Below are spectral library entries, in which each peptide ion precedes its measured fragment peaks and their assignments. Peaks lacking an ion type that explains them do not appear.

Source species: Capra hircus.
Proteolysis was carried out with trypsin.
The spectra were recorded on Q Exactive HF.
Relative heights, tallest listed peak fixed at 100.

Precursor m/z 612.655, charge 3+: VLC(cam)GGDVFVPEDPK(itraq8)
102.055  4 immonium E, 133.043  15 immonium C(cam), 185.166  11 a2+, 213.160  6 b2+, 274.686  18 y2++,
305.208  6 intact tag, 373.191  6 b3+, 445.246  7 y5++, 451.314  34 y1+, 548.366  100 y2+,
602.259  13 b6+, 663.394  6 y3+, 701.330  6 b7+, 792.430  5 y4+, 889.483  7 y5+
How sure: secure, 99%

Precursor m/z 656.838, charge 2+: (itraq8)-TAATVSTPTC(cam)
133.044  24 immonium C(cam), 171.113  55 int TP-CO, 179.049  100 y1+, 199.108  51 int TP, 280.095  65 y2+,
359.140  21 y3-H2O+, 377.149  65 y3+, 406.257  20 b1+, 459.285  15 b2-H2O+, 477.294  25 b2+,
520.338  18 a3+, 548.330  64 b3+, 631.370  58 b4-H2O+, 649.379  51 b4+, 730.444  24 b5-H2O+,
748.448  21 b5+, 817.475  41 b6-H2O+, 835.480  25 b6+
How sure: secure, 99%

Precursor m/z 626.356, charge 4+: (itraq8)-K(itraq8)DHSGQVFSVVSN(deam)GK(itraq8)
101.071  6 immonium Q, 110.071  100 immonium H, 305.210  9 intact tag, 379.208  7 y12++++, 421.239  25 b6+++,
426.774  9 b2++, 451.314  28 y1+, 454.262  7 b7+++, 508.337  16 y2+, 558.313  5 b5-H2O++,
567.327  7 b5++, 622.352  7 b6-H2O++, 623.359  8 y3+, 631.355  37 b6++, 680.886  16 b7++,
710.398  20 y4+, 788.931  18 b9-H2O++, 852.537  6 b2+
How sure: secure, 99%

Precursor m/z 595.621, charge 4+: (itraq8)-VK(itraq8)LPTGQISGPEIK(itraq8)
101.071  8 immonium Q, 102.056  6 immonium E, 127.087  18 int GP-CO, 155.082  21 int GP, 171.113  8 int PT-CO,
199.108  32 int PT, 227.103  34 int PE, 284.124  18 int GPE, 305.209  25 intact tag, 386.745  6 y4-H2O++,
395.751  18 y4++, 404.278  30 b1+, 418.790  81 b2++, 451.314  100 y1+, 475.332  100 b3++,
546.385  6 y2-H2O+, 564.398  43 y2+, 574.382  17 b5++, 593.889  6 b6-H2O++, 602.890  20 b6++,
666.923  87 b7++, 675.429  10 y3-H2O+, 693.441  15 y3+, 723.461  10 b8++, 757.978  7 b9-H2O++,
766.983  9 b9++, 790.492  13 y4+, 795.490  8 b10++, 836.576  12 b2+, 847.513  9 y5+,
934.544  9 y6+, 949.662  12 b3+
How sure: secure, 99%

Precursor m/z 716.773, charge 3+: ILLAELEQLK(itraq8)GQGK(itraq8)
101.071  6 immonium Q, 102.055  5 immonium E, 157.134  10 int LA-CO, 185.129  19 int LA, 199.181  100 a2+,
227.175  98 b2+, 298.213  7 int LLA, 305.209  12 intact tag, 314.170  27 int LAE, 340.260  14 b3+,
411.298  4 b4+, 427.255  17 int LLAE, 451.310  11 y1+, 508.335  24 y2+, 563.360  8 y5++,
619.373  4 y3-NH3+, 619.899  7 y6++, 636.393  4 y3+, 675.415  6 y7-NH3++, 683.932  7 y7++,
693.412  44 y4+, 739.448  4 y8-H2O++, 748.447  5 y8++, 803.491  4 int EQLK(itraq8), 805.001  6 y9++,
1125.711  4 y5+
How sure: secure, 99%

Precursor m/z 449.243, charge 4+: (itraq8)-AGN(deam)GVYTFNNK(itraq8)
136.076  100 immonium Y, 305.207  22 intact tag, 348.250  6 a1+, 376.244  40 b1+, 433.263  22 b2+,
451.314  32 y1+, 548.290  20 b3+, 565.355  12 y2+, 577.322  10 a4+, 605.310  51 b4+,
662.372  7 y3-NH3+, 676.385  12 a5+, 679.398  8 y3+, 704.384  26 b5+, 867.443  6 b6+,
950.477  4 b7-H2O+
How sure: secure, 99%